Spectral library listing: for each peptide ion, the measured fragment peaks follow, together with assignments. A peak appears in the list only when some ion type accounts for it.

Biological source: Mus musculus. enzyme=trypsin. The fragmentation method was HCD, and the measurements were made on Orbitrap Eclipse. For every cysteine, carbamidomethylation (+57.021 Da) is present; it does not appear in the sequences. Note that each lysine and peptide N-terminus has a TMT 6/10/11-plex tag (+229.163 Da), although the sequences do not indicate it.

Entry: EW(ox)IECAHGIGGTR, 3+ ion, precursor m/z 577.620
230.17	100 (whole tag)
110.07	60 (imm(H))
560.31	42 (y6)
561.29	39 (b2)
175.12	28 (y1)
359.21	24 (b1)
803.41	22 (b4)
674.37	18 (b3)
390.21	16 (y4)
697.37	15 (y7)
331.22	15 (a1)
963.44	13 (b5)
158.09	10 (y1-NH3)
195.09	9 (internal HG)
935.45	9 (a5)
133.04	9 (imm(C(cam)))
503.29	8 (y5)
Match confidence: probable

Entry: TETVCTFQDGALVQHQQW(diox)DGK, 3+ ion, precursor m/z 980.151
230.17	100 (whole tag)
433.30	64 (y2)
561.31	62 (b3)
660.38	47 (b4)
110.07	40 (imm(H))
820.41	39 (b5)
548.32	37 (y3)
921.45	35 (b6)
460.26	34 (b2)
120.08	31 (imm(F))
376.28	23 (y1)
266.12	21 (internal QH)
903.44	20 (b6-H2O)
331.22	16 (b1)
244.09	16 (internal QD)
632.38	15 (a4)
792.41	15 (a5)
1068.52	15 (b7)
543.30	12 (b3-H2O)
877.43	12 (y5-NH3)
533.31	12 (a3)
894.45	11 (y5)
1311.61	10 (b9)
432.27	10 (a2)
766.39	10 (y4)
893.46	10 (a6)
1368.63	8 (b10)
303.22	8 (a1)
Match confidence: probable

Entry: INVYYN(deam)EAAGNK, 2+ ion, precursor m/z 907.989
230.17	100 (whole tag)
457.30	35 (b2)
343.25	19 (b1)
315.26	18 (a1)
528.37	16 (a3)
556.36	14 (b3)
376.28	10 (y1)
719.43	7 (b4)
136.08	7 (imm(Y))
429.30	6 (a2)
547.34	5 (y3)
186.12	4 (internal NV-CO)
691.43	4 (a4)
818.46	4 (y6)
618.38	3 (y4)
490.32	3 (y2)
689.41	3 (y5)
998.52	3 (b6 isotope)
214.12	2 (internal NV)
933.48	2 (y7)
997.52	2 (b6)
882.49	2 (b5)
Match confidence: confident

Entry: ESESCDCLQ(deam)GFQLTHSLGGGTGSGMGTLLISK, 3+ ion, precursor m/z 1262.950
230.17	100 (whole tag)
937.38	61 (b6)
463.31	48 (y2)
110.07	43 (imm(H))
1097.41	37 (b7)
376.28	33 (y1)
575.29	32 (b3)
359.21	29 (b1)
120.08	24 (imm(F))
576.39	22 (y3)
662.32	20 (b4)
331.22	19 (a1)
1069.41	18 (a7)
1339.54	17 (b9)
1397.56	16 (b10 isotope)
1396.56	16 (b10)
1210.49	16 (b8)
446.24	15 (b2)
689.48	15 (y4)
547.29	14 (a3)
239.11	13 (internal TH)
822.35	13 (b5)
225.10	12 (internal HS)
1182.50	10 (a8)
133.04	8 (imm(C(cam)))
794.36	8 (a5)
802.56	7 (y5)
960.63	7 (y7)
Match confidence: confident